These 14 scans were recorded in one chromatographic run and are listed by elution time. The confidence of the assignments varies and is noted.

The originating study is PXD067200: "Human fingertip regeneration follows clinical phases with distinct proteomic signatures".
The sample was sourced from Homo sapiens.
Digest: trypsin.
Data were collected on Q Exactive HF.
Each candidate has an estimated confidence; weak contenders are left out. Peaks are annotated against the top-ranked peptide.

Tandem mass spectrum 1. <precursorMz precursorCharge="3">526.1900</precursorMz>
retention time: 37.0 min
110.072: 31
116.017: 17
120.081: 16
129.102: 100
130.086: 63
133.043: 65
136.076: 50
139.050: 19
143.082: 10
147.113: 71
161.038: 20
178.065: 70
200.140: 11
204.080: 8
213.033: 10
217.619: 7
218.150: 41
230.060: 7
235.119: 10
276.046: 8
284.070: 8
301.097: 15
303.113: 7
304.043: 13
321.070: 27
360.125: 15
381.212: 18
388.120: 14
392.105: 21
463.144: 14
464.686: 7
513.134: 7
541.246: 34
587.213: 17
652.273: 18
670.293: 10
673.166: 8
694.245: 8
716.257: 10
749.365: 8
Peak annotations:
- y(1)-H2O, 129.10
- y(1), 147.11
- a(1), 133.04
- y(1)-NH3, 130.09
- immonium Y, 136.08
- y(2), 218.15
- y(4), 541.25
- immonium H, 110.07
- b(2), 321.07
- b(3), 392.11
- y(3), 381.21
- b(4), 463.14
- int PHE[Cation:Al], 388.12
- y(2)-H2O, 200.14
- int AA, 143.08
- int PH, 235.12
- y(5), 694.25
- y(7) 2+, 464.69
- int C[Carbamidomethyl]AA, 303.11
Peptide: C[Carbamidomethyl]C[Carbamidomethyl]AAADPHEC[Carbamidomethyl]YAK + an aluminium ion in place of three protons (+23.958 Da) (site open) - high, 90%
Observed mass: 1575.548 Da

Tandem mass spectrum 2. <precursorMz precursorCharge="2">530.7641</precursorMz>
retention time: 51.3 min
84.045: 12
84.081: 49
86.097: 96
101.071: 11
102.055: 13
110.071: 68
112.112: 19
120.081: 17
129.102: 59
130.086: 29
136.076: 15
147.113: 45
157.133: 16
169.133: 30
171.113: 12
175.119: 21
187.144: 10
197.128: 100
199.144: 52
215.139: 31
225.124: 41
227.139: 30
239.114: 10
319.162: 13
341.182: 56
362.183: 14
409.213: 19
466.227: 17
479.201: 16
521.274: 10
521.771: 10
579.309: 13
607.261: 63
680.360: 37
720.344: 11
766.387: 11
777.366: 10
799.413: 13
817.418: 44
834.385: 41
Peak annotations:
- immonium L/I, 86.10
- y(6), 607.26
- b(4), 341.18
- a(2), 199.14
- y(9), 834.39
- b(2), 227.14
- y(1), 175.12
- a(1), 112.11
- y(4), 479.20
- y(7), 720.34
- y(8), 777.37
Peptide: [Delta:H(2)C(2)]-LSGGLGAGSC[Carbamidomethyl]R - high, 85%
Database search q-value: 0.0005
Observed mass: 1059.514 Da

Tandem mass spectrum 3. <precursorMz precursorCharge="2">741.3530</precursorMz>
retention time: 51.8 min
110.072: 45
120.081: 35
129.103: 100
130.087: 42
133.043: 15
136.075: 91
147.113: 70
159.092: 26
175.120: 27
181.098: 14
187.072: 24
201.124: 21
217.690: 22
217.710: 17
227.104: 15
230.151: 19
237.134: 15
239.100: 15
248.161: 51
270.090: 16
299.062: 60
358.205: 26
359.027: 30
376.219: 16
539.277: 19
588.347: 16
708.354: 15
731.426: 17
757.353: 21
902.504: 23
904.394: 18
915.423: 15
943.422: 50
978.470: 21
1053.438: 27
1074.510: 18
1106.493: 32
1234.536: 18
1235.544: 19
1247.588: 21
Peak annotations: none made
Peptide: not identified
Observed mass: 1480.691 Da

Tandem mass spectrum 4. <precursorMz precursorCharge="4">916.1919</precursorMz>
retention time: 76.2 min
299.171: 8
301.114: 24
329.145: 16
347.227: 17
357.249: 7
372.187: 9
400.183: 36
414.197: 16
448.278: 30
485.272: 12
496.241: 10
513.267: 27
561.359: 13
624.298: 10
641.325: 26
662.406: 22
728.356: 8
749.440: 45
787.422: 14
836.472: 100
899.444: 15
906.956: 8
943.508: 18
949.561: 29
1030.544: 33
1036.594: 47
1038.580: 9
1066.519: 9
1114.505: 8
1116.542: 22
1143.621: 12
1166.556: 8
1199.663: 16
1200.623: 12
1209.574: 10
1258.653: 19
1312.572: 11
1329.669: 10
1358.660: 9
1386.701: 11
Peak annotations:
- y(8), 836.47
- y(10), 1036.59
- y(7), 749.44
- b(4), 400.18
- y(4), 448.28
- y(9), 949.56
- b(5), 513.27
- b(6), 641.33
- int DNA, 301.11
- y(6), 662.41
- y(3), 347.23
- int DNAL, 414.20
- y(11), 1199.66
- b(3), 329.15
- y(5), 561.36
- a(5), 485.27
- b(13)-H2O, 1312.57
- b(5)-NH3, 496.24
- b(6)-NH3, 624.30
- a(4), 372.19
- y(19) 2+, 1066.52
- b(11), 1114.51
- y(21) 2+, 1166.56
- int NAL, 299.17
- b(7), 728.36
Peptide: VDNALQSGNSQESVTEQDSK[Acetyl]DSTYSLSSTLTLSK - high, 90%
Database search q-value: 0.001
Observed mass: 3660.738 Da

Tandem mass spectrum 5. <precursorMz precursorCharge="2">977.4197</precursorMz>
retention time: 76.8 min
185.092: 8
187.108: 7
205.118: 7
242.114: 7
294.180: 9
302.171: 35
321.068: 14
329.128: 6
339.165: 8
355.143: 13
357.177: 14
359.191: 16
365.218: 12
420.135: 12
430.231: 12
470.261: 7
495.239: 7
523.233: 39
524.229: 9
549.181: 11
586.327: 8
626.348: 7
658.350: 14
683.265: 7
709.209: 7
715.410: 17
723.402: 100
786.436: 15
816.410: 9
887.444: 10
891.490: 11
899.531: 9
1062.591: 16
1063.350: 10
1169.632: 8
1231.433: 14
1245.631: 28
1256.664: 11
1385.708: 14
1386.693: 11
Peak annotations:
- y(8), 723.40
- int PPC[Carbamidomethyl]PA, 523.23
- y(3), 302.17
- y(13), 1245.63
- y(4), 359.19
- b(10), 1231.43
- b(2), 321.07
- int C[Carbamidomethyl]PP, 355.14
- int APPV, 365.22
- y(5), 430.23
- b(3), 420.14
- y(10), 891.49
- b(4), 549.18
- b(8), 1063.35
- int PPV, 294.18
- int PS, 185.09
- b(5), 709.21
- int GPS, 242.11
- y(7), 626.35
- y(2)-H2O, 187.11
- y(2), 205.12
- int C[Carbamidomethyl]PA, 329.13
Peptide: C[Carbamidomethyl]C[Carbamidomethyl]VEC[Carbamidomethyl]PPC[Carbamidomethyl]PAPPVAGPSV - very high, 99%
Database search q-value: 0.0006
Observed mass: 1952.825 Da

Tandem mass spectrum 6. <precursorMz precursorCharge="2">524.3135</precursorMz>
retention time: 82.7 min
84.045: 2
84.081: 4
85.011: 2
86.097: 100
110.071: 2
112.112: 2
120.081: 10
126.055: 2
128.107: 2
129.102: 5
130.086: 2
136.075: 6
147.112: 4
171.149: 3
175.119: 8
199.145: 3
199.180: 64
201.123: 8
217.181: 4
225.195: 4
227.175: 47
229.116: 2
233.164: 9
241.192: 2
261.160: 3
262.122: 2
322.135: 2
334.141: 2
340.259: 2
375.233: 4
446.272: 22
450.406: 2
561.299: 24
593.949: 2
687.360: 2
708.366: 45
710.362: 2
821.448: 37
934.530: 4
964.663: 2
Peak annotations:
- immonium L/I, 86.10
- a(2), 199.18
- b(2), 227.18
- y(5), 708.37
- y(6), 821.45
- y(1), 175.12
- immonium Y, 136.08
- y(7), 934.53
- b(3), 340.26
Peptide: LLILE[Carbamidomethyl]YAR - very low, 35%; LLLIDYAAR - very low, 5%
The fragments do not clearly separate these candidates.
Observed mass: 1046.612 Da

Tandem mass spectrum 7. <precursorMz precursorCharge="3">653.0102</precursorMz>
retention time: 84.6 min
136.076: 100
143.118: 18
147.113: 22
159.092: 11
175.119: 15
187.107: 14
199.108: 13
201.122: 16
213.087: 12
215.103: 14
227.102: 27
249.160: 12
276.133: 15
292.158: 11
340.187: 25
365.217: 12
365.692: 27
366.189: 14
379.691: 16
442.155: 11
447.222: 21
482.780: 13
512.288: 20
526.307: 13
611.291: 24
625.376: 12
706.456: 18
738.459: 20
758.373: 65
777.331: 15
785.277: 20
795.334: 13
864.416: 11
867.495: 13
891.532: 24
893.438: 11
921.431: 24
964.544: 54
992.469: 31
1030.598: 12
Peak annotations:
- y(1), 147.11
- a(2), 201.12
Peptide: LDIDLTHLIDSC[Carbamidomethyl]VN[Deamidated]KAK as its M+1 isotope - very low, 35%; LDIDLTHLIDSC[Carbamidomethyl]VNKAK as its M+2 isotope - very low, 5%
Either deamidation, or the instrument picked a heavier isotope.
Observed mass: 1956.009 Da (M+1 peak)

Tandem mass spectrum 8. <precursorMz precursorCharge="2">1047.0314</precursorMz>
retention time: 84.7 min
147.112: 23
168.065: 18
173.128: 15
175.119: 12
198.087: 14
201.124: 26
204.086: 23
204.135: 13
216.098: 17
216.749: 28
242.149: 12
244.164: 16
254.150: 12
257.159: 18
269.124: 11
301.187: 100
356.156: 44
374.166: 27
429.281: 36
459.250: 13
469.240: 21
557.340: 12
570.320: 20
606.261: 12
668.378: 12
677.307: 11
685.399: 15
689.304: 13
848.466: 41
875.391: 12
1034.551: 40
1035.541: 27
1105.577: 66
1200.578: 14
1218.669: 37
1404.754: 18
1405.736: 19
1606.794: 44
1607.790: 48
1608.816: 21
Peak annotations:
- y(3), 301.19
- y(9), 1105.58
- y(13) M+1, 1607.79
- b(4)-H2O, 356.16
- y(13), 1606.79
- y(7), 848.47
- y(8), 1034.55
- y(10), 1218.67
- y(4), 429.28
- b(4), 374.17
- int SI, 201.12
- y(1), 147.11
- b(5)-H2O, 469.24
- y(11), 1404.75
- int QK, 257.16
- int SQ, 216.10
- int SI-CO, 173.13
- y(6), 685.40
- int SQ-H2O, 198.09
- b(7), 689.30
- y(2), 204.14
- y(5), 557.34
- b(8), 875.39
- y(6)-NH3, 668.38
- b(3)-H2O, 269.12
Peptide: ASQSIS[Formyl]SWLAWYQQKPGK - low, 45%; ASQSISS[Formyl]WLAWYQQKPGK - low, 45%
The doubt is over which residue is modified.
Observed mass: 2092.048 Da

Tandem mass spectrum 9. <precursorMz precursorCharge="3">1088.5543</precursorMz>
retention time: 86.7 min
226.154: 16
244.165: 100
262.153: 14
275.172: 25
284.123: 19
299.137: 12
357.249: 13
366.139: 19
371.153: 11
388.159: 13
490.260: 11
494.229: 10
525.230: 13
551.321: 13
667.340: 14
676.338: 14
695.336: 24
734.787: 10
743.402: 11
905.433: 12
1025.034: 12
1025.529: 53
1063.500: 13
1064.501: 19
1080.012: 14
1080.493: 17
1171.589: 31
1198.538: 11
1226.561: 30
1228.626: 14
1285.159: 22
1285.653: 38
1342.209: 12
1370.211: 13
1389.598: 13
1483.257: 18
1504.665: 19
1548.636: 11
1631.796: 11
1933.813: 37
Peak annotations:
- y(19) 2+, 1025.53
- y(23) 2+ M+1, 1285.65
- y(21) 2+, 1171.59
- b(7), 695.34
- y(23) 2+, 1285.16
- int PEG, 284.12
- y(27) 2+, 1483.26
- a(7), 667.34
- b(5), 525.23
- y(25) 2+, 1370.21
- b(9)-NH3, 905.43
- b(3), 299.14
- y(4), 494.23
Peptide: SPNPEGINIYEPAPPTGPTQRPLETLGN[Deamidated]FR - low, 45%
Observed mass: 3262.641 Da

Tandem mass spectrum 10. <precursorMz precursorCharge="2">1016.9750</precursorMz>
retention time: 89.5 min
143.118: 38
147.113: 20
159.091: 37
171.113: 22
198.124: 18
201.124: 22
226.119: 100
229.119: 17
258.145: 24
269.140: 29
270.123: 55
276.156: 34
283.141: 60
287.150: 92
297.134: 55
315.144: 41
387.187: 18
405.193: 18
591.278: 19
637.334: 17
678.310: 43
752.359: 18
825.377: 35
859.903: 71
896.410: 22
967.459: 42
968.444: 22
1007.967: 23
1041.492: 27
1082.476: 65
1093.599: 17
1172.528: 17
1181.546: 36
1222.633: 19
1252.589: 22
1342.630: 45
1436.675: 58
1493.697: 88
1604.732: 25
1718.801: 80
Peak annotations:
- int PQ, 226.12
- a(2), 287.15
- y(14), 1493.70
- y(16), 1718.80
- y(16) 2+, 859.90
- y(9), 1082.48
- int PQG, 283.14
- y(13), 1436.68
- b(2)-H2O, 297.13
- y(5), 678.31
- y(8), 967.46
- b(2), 315.14
- int AV-CO, 143.12
- immonium W, 159.09
- y(10), 1181.55
- y(6), 825.38
- y(2), 276.16
- y(15)-NH3, 1604.73
- y(2)-H2O, 258.15
- precursor-H2O 2+, 1007.97
- y(7), 896.41
- y(11), 1252.59
- int AV, 171.11
- y(1), 147.11
- y(4), 591.28
- int PQ-CO, 198.12
- y(3)-H2O, 387.19
- y(3), 405.19
Peptide: QWPQGPSAVDAAFSWEEK - very high, 99%
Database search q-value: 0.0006
Observed mass: 2031.935 Da

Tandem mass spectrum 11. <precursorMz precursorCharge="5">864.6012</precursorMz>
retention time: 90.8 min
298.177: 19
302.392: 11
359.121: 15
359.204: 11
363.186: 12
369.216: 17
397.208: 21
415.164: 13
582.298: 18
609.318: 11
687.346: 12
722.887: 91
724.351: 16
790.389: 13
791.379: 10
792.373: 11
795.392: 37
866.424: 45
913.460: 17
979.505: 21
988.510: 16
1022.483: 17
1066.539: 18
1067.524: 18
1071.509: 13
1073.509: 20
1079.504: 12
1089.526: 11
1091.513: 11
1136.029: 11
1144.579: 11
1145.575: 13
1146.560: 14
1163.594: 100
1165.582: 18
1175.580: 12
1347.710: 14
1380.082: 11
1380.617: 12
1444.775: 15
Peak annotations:
- y(11), 1163.59
- y(8), 866.42
- y(7), 795.39
- int PADL, 397.21
- y(9), 979.51
- int LPS, 298.18
- y(10), 1066.54
- y(11) 2+, 582.30
- y(6), 724.35
- int END, 359.12
- y(11)-NH3, 1146.56
- int MPAD, 415.16
- y(11)-H2O, 1145.58
- y(13)-H2O 2+, 687.35
- y(3), 363.19
- y(5), 609.32
Peptide: EC[Carbamidomethyl]C[Carbamidomethyl]EK[Carboxymethyl]PLLEKSHC[Carbamidomethyl]IAEVENDEMPADLPSLAADFVESK - very low, 15%; EC[Carbamidomethyl]C[Carbamidomethyl]EKPLLEK[Carboxymethyl]SHC[Carbamidomethyl]IAEVENDEMPADLPSLAADFVESK - very low, 15%
The doubt is over which residue is modified.
Observed mass: 4317.970 Da

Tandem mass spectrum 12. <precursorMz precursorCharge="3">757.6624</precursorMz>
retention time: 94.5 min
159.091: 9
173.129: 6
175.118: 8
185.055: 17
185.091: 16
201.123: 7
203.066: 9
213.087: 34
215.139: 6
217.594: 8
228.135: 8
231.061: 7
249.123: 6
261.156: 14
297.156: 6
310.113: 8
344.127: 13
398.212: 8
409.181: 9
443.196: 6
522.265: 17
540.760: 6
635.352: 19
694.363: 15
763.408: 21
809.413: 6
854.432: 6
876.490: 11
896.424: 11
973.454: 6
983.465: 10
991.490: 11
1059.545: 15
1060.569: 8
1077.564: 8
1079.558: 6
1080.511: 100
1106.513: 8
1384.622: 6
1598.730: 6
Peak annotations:
- y(2), 261.16
- y(8), 991.49
- a(2), 203.07
- y(3), 398.21
- y(9), 1106.51
- b(2), 231.06
- y(11), 1384.62
- y(7), 854.43
- y(13), 1598.73
Peptide: DDPDMVDVFMDHLDIDHNK - high, 90%
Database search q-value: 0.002
Observed mass: 2269.965 Da

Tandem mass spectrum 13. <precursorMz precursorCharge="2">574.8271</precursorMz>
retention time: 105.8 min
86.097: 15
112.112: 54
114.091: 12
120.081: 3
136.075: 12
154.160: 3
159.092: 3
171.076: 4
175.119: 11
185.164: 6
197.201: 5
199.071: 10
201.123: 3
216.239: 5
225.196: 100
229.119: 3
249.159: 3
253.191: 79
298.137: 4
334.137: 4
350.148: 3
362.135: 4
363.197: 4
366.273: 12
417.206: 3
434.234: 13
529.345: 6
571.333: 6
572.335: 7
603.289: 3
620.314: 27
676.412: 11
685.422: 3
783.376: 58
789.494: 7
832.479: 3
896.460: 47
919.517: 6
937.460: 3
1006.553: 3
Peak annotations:
- a(2), 225.20
- b(2), 253.19
- y(6), 783.38
- a(1), 112.11
- y(7), 896.46
- y(5), 620.31
- immonium L/I, 86.10
- y(4), 434.23
- b(3), 366.27
- immonium Y, 136.08
- y(1), 175.12
- y(3), 363.20
- immonium W, 159.09
- int YW, 350.15
- y(4)-NH3, 417.21
- y(5)-NH3, 603.29
Peptide: [Delta:H(2)C(2)]-LLIYWASTR - high, 85%
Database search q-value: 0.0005
Observed mass: 1147.640 Da

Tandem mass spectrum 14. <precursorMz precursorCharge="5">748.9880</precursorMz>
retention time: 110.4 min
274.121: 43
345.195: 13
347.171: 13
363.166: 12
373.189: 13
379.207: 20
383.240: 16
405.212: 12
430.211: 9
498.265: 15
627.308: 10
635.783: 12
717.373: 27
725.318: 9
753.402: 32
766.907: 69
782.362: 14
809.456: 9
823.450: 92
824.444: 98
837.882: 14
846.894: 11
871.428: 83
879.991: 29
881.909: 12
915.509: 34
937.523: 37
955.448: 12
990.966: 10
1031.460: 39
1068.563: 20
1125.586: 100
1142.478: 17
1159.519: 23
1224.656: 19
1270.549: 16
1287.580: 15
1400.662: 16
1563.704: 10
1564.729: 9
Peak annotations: none made
Peptide: none found
Observed mass: 3739.904 Da